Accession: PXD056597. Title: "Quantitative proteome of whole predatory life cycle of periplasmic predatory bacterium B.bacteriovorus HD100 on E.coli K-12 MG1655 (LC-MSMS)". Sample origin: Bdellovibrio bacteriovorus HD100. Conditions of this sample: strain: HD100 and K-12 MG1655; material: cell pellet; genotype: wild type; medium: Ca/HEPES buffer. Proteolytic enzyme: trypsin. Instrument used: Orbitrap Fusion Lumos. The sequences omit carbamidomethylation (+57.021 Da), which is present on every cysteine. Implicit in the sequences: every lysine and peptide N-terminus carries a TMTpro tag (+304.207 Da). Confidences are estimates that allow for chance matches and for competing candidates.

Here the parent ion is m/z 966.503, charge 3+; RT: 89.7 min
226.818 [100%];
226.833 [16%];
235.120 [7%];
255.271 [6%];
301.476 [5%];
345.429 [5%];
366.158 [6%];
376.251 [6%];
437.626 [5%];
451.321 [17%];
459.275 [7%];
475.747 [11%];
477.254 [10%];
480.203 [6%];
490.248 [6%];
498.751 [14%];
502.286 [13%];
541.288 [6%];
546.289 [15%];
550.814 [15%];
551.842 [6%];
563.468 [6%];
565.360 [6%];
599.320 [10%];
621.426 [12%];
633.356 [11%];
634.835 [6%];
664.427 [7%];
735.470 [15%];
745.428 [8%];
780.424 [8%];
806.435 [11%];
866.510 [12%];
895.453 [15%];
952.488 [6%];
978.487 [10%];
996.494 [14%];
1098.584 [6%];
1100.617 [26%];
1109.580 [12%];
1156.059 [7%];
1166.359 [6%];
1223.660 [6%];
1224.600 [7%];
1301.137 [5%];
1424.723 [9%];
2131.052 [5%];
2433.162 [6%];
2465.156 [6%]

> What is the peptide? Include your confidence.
{"AQEFDTILSDIEMPHMNGLK": 0.99}

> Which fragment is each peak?
366.158 -> internal MPH, 376.251 -> b1, 451.321 -> y1, 480.203 -> internal PHMN, 502.286 -> y6(2+), 550.814 -> y7(2+), 621.426 -> y3, 633.356 -> b3, 735.470 -> y4, 780.424 -> b4, 866.510 -> y5, 895.453 -> b5, 978.487 -> b6-H2O, 996.494 -> b6, 1100.617 -> y7, 1109.580 -> b7, 1424.723 -> b10

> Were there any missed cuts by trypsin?
The peptide contains none.